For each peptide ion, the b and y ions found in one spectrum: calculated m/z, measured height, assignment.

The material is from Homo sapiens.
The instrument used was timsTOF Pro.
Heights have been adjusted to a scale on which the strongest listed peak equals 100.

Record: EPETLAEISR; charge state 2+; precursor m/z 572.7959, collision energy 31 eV
375.235 52 "y_3+"
504.278 68 "y_4+"
570.277 97 "b_5+"
575.315 50 "y_5+"
688.399 100 "y_6+"
789.446 31 "y_7+"
918.489 54 "y_8+"

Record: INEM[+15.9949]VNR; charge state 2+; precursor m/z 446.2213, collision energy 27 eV
289.162 62 "y_2+"
357.177 52 "b_3+"
388.230 51 "y_3+"
504.212 58 "b_4+"
535.266 100 "y_4+"
603.281 33 "b_5+"
664.308 75 "y_5+"
778.351 85 "y_6+"

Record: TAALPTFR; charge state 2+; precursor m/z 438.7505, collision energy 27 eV
244.129 8 "b_3+"
322.187 39 "y_2+"
423.235 35 "y_3+"
520.288 100 "y_4+"
633.372 48 "y_5+"
704.409 68 "y_6+"
775.446 38 "y_7+"

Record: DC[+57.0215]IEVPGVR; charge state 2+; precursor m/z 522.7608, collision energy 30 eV
276.065 22 "b_2+"
389.149 11 "b_3+"
428.262 65 "y_4+"
527.330 26 "y_5+"
656.373 100 "y_6+"
714.313 13 "b_6+"
769.457 81 "y_7+"